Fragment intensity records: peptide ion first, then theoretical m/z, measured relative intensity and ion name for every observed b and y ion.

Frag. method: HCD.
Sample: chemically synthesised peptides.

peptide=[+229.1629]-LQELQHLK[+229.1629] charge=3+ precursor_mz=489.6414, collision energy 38
313.713, 32 (y3++) / 343.254, 17 (b1) / 376.276, 90 (y1) / 434.284, 1 (y5++) / 471.313, 32 (b2) / 489.360, 100 (y2) / 489.782, 8 (b6++) / 546.324, 2 (b7++) /
600.355, 85 (b3) / 626.419, 34 (y3) / 713.440, 33 (b4) / 754.477, 3 (y4) / 841.498, 29 (b5) / 867.561, 1 (y5) / 978.557, 1 (b6)

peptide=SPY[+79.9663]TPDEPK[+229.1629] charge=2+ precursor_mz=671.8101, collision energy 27
185.092, 7 (b2) / 376.276, 7 (y1) / 407.729, 12 (y5++) / 428.122, 22 (b3) / 458.253, 7 (y6++) / 473.328, 67 (y2) / 529.169, 89 (b4) / 602.371, 20 (y3) /
628.294, 17 (y8++) / 717.398, 6 (y4) / 741.249, 5 (b6) / 814.451, 100 (y5) / 870.292, 12 (b7) / 915.498, 15 (y6) / 1158.528, 7 (y7)

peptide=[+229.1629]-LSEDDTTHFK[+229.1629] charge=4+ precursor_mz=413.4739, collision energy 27
262.176, 4 (y2++) / 288.171, 1 (y5+++) / 330.705, 68 (y3++) / 376.276, 57 (y1) / 381.229, 38 (y4++) / 430.286, 37 (b2) / 431.753, 47 (y5++) / 489.266, 100 (y6++) /
523.344, 84 (y2) / 546.780, 58 (y7++) / 559.329, 9 (b3) / 611.301, 36 (y8++) / 660.403, 22 (y3) / 674.356, 2 (b4) / 761.451, 4 (y4)

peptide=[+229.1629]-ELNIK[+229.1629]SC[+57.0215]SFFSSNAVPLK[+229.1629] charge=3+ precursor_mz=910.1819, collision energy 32
293.710, 4 (y3++) / 359.213, 7 (b1) / 376.276, 21 (y1) / 472.297, 3 (b2) / 489.360, 4 (y2) / 528.845, 7 (b5++) / 572.361, 4 (b6++) / 586.413, 100 (y3) /
652.376, 5 (b7++) / 685.481, 14 (y4) / 695.892, 8 (b8++) / 699.424, 2 (b4) / 769.426, 14 (b9++) / 842.960, 17 (b10++) / 870.561, 4 (y6) / 886.476, 12 (b11++) /
929.992, 4 (b12++) / 957.593, 5 (y7) / 987.014, 15 (b13++) / 1015.561, 2 (y14++) / 1022.532, 28 (b14++) / 1044.625, 6 (y8) / 1072.067, 25 (b15++) / 1191.693, 1 (y9)